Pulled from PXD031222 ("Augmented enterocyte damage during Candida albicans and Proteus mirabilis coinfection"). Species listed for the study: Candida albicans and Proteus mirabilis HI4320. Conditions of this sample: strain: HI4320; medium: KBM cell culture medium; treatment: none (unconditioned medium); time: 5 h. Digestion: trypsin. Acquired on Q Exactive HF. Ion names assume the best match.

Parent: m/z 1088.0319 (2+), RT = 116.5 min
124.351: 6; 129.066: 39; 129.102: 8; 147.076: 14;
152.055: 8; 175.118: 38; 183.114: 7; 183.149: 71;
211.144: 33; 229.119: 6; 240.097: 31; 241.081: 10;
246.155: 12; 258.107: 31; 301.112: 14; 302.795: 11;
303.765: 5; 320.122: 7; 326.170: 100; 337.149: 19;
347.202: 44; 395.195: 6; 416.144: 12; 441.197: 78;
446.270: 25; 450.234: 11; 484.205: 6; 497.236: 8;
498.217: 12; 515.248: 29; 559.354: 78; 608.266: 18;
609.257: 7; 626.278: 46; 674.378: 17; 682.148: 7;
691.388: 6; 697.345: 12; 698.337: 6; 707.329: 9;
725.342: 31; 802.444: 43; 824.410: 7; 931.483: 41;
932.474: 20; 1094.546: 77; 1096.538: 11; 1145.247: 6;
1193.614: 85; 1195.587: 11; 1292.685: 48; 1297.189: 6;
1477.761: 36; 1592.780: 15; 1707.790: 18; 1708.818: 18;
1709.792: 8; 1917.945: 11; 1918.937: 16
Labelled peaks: y1 at 175.118; y2 at 246.155; y3 at 347.202; y4 at 446.270; y5 at 559.354; y6 at 674.378; y7 at 802.444; y8 at 931.483; y9 at 1094.546; y10 at 1193.614; y11 at 1292.685; y13 at 1477.761; y14 at 1592.780; y17 at 1917.945; b2 at 258.107; b2-H2O at 240.097; b2-NH3 at 241.081; b3-H2O at 337.149; b4-H2O at 450.234; internal PL-CO at 183.149; internal PL at 211.144; internal LD at 229.119; internal DGQ at 301.112; internal PLD at 326.170; internal PLDD at 441.197; internal PLDDG at 498.217; internal PLDDGQ at 626.278; y17 13C at 1918.937
Assignment: EQPLDDGQVVYEQDLVTAR [0.99]
Modified residues: none; Elemental formula: C93H147N25O35; Mass error: +0.0 ppm; Intensity explained: 74%; Cleavages seen: 14 of 18; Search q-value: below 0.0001; From protein: ATP-binding protein Uup (uup, B4EVC7); Residues: 52-70; Measured neutral mass: 2174.049 Da